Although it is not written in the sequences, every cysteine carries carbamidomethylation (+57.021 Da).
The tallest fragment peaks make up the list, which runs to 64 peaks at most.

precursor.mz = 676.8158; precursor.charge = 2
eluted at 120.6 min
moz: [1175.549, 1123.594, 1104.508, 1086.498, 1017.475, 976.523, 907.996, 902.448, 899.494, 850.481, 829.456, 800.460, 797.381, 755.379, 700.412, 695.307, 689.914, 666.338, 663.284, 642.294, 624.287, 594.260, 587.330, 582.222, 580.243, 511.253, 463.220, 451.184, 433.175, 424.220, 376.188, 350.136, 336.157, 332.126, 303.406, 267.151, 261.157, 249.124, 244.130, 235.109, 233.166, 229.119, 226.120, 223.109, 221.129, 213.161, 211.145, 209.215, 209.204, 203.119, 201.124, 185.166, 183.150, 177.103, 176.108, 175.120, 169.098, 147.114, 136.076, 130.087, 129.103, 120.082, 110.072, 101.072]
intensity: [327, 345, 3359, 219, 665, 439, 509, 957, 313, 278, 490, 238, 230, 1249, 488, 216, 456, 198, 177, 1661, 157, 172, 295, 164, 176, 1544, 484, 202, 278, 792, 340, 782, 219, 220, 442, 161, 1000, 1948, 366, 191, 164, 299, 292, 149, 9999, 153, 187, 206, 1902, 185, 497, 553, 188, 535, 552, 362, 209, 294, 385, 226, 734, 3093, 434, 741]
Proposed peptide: TFSDFLMSYNK
Confidence in the match: firm, 99%
Formula: C62H89N13O19S; Intensity explained: 69%; Measured neutral mass: 1351.617 Da; Order not fixed by the main ion series: T1-F2
Annotation:
m/z 120.082: imm F
m/z 129.103: y1-H2O+
m/z 130.087: y1-NH3+
m/z 136.076: imm Y
m/z 147.114: y1+
m/z 221.129: a2+
m/z 235.109: int. FS
m/z 244.130: y2-NH3+
m/z 249.124: b2+
m/z 261.157: y2+
m/z 332.126: int. FSD-H2O
m/z 336.157: b3+
m/z 350.136: int. FSD
m/z 424.220: y3+
m/z 433.175: b4-H2O+
m/z 451.184: b4+
m/z 463.220: int. SDFL
m/z 511.253: y4+
m/z 580.243: b5-H2O+
m/z 624.287: y5-H2O+
m/z 642.294: y5+
m/z 755.379: y6+
m/z 902.448: y7+
m/z 1017.475: y8+
m/z 1086.498: y9-H2O+
m/z 1104.508: y9+
Probable co-eluting peptide: EVFFELNGQLR/2 at m/z 676.36, with y1+ 175.120, b2+ 229.119, b3+ 376.188, y5+ 587.330, y6+ 700.412, y7+ 829.456, y8+ 976.523, y9+ 1123.594

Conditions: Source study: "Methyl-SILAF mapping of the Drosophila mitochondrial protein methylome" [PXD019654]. The sample was taken from Drosophila melanogaster. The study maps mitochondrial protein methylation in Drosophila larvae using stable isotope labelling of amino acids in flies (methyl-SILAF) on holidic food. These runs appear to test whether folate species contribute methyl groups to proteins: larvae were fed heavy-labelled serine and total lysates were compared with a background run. The proteins had been digested by trypsin. The technique used to fragment the peptides was HCD.